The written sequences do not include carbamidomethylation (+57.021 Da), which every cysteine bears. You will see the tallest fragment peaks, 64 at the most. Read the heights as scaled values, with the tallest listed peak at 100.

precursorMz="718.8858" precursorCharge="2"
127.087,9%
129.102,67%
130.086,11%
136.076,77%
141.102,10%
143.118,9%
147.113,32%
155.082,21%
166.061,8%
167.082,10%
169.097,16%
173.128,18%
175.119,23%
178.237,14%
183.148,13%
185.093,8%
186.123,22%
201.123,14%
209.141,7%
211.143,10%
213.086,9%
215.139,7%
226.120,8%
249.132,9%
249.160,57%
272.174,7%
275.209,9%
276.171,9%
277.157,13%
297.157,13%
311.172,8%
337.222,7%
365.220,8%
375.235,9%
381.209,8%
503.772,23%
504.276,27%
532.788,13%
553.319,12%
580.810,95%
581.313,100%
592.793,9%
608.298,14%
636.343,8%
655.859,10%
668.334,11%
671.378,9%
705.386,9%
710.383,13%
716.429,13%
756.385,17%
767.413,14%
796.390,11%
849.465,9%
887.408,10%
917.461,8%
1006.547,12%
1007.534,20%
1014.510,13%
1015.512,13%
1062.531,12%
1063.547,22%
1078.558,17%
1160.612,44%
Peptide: YLPGPLQDMFKK
Estimated confidence: high, 99%
Other possibilities: -
PTMs: none
Intensity explained: 56%
Cleavages seen: 9 of 11
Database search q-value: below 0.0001
Precursor neutral mass: 1435.757 Da
Order not shown by the fragments: Y1-L2, P5-L6
Explained peaks:
- y1-H2O, 129.102
- y1-NH3, 130.086
- immonium Y, 136.076
- y1, 147.113
- a2, 249.160
- y2, 275.209
- b2, 277.157
- int LPGP, 365.220
- y8²⁺, 503.772
- y8²⁺ 13C, 504.276
- y4, 553.319
- y10²⁺, 580.810
- y10²⁺ 13C, 581.313
- y5, 668.334
- parent-NH3²⁺, 710.383
- y6, 796.390
- y8, 1006.547
- b9, 1015.512
- y9, 1063.547
- y10, 1160.612

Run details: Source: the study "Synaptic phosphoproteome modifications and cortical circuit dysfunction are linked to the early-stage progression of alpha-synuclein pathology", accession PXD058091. organism=Mus musculus. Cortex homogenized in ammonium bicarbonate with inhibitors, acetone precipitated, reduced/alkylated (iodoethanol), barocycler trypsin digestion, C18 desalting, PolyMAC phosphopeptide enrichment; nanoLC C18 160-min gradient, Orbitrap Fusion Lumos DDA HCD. Recorded for this sample: strain: C57; material: sensorimotor cortex homogenate; treatment: monomeric alpha-synuclein (control); time: 3 months post-injection; extract: phosphopeptide enrichment (PolyMAC). The protease here was trypsin. The instrument was Orbitrap Fusion Lumos, and the fragmentation method was HCD.